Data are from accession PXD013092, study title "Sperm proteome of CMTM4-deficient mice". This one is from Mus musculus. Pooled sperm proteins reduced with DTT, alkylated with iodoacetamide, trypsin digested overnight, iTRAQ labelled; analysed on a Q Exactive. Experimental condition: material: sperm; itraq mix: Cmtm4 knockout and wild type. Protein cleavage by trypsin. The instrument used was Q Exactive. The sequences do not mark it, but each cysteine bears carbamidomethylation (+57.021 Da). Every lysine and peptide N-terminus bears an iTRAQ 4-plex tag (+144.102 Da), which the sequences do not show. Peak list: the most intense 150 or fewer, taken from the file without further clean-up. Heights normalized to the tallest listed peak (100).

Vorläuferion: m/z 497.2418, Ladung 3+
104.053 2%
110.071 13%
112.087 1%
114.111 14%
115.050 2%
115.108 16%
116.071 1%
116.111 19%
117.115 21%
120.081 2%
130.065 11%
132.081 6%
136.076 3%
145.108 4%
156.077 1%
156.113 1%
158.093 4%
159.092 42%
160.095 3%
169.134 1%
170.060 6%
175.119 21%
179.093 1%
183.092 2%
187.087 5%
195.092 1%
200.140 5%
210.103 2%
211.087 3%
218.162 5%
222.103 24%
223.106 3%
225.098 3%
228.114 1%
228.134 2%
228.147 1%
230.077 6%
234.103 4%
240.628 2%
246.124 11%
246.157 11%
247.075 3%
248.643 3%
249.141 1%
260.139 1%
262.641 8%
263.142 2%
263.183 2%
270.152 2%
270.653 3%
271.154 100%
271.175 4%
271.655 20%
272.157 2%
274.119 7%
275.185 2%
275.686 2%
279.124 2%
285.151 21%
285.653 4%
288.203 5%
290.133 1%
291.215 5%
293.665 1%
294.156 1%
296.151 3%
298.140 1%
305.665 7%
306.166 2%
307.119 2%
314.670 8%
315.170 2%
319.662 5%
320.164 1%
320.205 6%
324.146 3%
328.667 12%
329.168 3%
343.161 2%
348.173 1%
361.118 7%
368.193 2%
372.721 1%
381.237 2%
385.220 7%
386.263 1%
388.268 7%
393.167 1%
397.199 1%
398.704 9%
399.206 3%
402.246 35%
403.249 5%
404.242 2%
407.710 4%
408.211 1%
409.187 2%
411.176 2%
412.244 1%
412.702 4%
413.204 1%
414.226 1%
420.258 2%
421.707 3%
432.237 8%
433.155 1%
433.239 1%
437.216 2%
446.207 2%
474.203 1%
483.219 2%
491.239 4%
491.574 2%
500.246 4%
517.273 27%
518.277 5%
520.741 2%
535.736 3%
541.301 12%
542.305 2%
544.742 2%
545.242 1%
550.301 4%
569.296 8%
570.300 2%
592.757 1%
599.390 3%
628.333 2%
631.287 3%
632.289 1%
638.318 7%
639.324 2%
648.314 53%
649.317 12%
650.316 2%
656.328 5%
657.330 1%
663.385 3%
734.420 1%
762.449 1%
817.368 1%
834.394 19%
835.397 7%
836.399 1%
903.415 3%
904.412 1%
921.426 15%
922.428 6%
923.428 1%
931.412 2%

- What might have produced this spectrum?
  * TWHSWMDNIR, probability 99%

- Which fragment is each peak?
  104.053 [immonium M] | 110.071 [immonium H] | 112.087 [immonium R-NH3] | 114.111 [tag reporter] | 115.108 [tag reporter] | 116.111 [tag reporter] | 117.115 [tag reporter] | 145.108 [intact tag] | 158.093 [y1-NH3] | 159.092 [immonium W] | 160.095 [immonium W isotope] | 175.119 [y1] | 200.140 [int. NI-CO] | 218.162 [a1] | 225.098 [int. HS] | 228.134 [int. NI] | 230.077 [int. DN] | 246.124 [int. SW-CO] | 246.157 [b1] | 247.075 [int. MD] | 271.175 [y2-NH3] | 274.119 [int. SW] | 285.151 [b3++] | 285.653 [b3++ isotope] | 288.203 [y2] | 296.151 [int. WH-CO] | 319.662 [b4-H2O++] | 320.164 [b4-H2O++ isotope] | 324.146 [int. WH] | 328.667 [b4++] | 329.168 [b4++ isotope] | 343.161 [int. DNI] | 361.118 [int. MDN] | 385.220 [y3-NH3] | 393.167 [int. WHS-H2O] | 402.246 [y3] | 403.249 [y3 isotope] | 404.242 [a2] | 409.187 [y6-NH3++] | 411.176 [int. WHS] | 412.702 [b5-H2O++] | 413.204 [b5-H2O++ isotope] | 414.226 [b2-H2O] | 421.707 [b5++] | 432.237 [b2] | 433.155 [int. WMD] | 433.239 [b2 isotope] | 474.203 [int. MDNI] | 491.239 [prec-H2O+++] | 491.574 [prec-H2O+++ isotope] | 500.246 [y4-NH3] | 517.273 [y4] | 518.277 [y4 isotope] | 520.741 [y8-H2O++] | 535.736 [b7-H2O++] | 541.301 [a3] | 542.305 [a3 isotope] | 544.742 [b7++] | 545.242 [b7++ isotope] | 569.296 [b3] | 570.300 [b3 isotope] | 592.757 [b8-H2O++] | 628.333 [a4] | 631.287 [y5-NH3] | 632.289 [y5-NH3 isotope] | 638.318 [b4-H2O] | 639.324 [b4-H2O isotope] | 648.314 [y5] | 649.317 [y5 isotope] | 650.316 [y5 2nd isotope] | 656.328 [b4] | 657.330 [b4 isotope] | 817.368 [y6-NH3] | 834.394 [y6] | 835.397 [y6 isotope] | 836.399 [y6 2nd isotope] | 903.415 [y7-H2O] | 904.412 [y7-H2O isotope] | 921.426 [y7] | 922.428 [y7 isotope] | 923.428 [y7 2nd isotope]

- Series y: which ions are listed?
  y1, y2, y3, y4, y5, y6 and y7.

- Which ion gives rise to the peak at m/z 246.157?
  The ion observed at m/z 246.157 is b1. It represents the first residue (T), charge 1+.

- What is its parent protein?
  Valine--tRNA ligase (Vars1, Q9Z1Q9), residues 707 to 716.